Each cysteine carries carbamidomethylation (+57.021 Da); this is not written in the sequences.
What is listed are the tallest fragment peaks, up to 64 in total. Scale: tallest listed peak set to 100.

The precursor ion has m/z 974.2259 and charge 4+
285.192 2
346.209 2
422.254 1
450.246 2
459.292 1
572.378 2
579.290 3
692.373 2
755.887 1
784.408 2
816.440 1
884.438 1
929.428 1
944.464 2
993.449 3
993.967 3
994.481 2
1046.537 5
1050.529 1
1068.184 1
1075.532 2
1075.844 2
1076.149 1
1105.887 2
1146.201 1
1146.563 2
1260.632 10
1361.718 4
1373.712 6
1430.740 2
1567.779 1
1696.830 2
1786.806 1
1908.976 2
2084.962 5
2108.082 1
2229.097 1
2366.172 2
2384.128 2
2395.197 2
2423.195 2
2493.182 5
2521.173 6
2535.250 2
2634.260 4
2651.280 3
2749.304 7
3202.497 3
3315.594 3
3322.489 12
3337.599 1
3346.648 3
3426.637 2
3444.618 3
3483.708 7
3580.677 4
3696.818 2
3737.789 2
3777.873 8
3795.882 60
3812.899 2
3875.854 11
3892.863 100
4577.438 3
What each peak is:
346.209  y3
422.254  a5
450.246  b5
459.292  y4
572.378  y5
579.290  b6
692.373  b7
755.887  y13^2+
784.408  y14^2+
816.440  y7
929.428  b17^2+
944.464  b18-H3PO4^2+
993.449  b18^2+
1046.537  y9
1050.529  b20-H3PO4^2+
1068.184  y28^3+
1105.887  y29^3+
1260.632  y11
1361.718  b13
1373.712  y12
1430.740  b14-H3PO4
1567.779  y14
1696.830  y15
1786.806  b16
1908.976  y17
2084.962  b19
2108.082  y19
2229.097  b21-H3PO4
2366.172  y21
2384.128  b22
2423.195  b23-H3PO4
2493.182  a23
2521.173  b23
2634.260  b24
2651.280  b25-H3PO4
2749.304  b25
3202.497  y28
3315.594  y29
3322.489  b30
3337.599  b31-H3PO4
3346.648  y30-H3PO4
3426.637  y30-H2O
3444.618  y30
3483.708  y31-H3PO4
3696.818  y34-H3PO4
3737.789  y33
Shortlist:
#1 VGGVHEIGLDRIDS(ph)EEAQVIEGHLDVTEEDLLQAK, probability 0.98
PTMs: phosphorylation on S14 | Elemental formula: C163H266N45O63P | Precursor mass error: +0.3 ppm | Matched intensity: 40% | Bonds covered: 21 of 34 | From protein: OPT oligopeptide transporter (SMACR_03063, A0A8S8ZU29) | Location: 31-65 | Protein's organism: Sordaria macrospora

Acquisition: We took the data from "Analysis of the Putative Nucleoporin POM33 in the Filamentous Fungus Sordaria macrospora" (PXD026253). The sample comes from Sordaria macrospora. The sample was digested using trypsin. Measured on Q Exactive HF. Charge deconvolution was applied to those fragments whose charge was readable.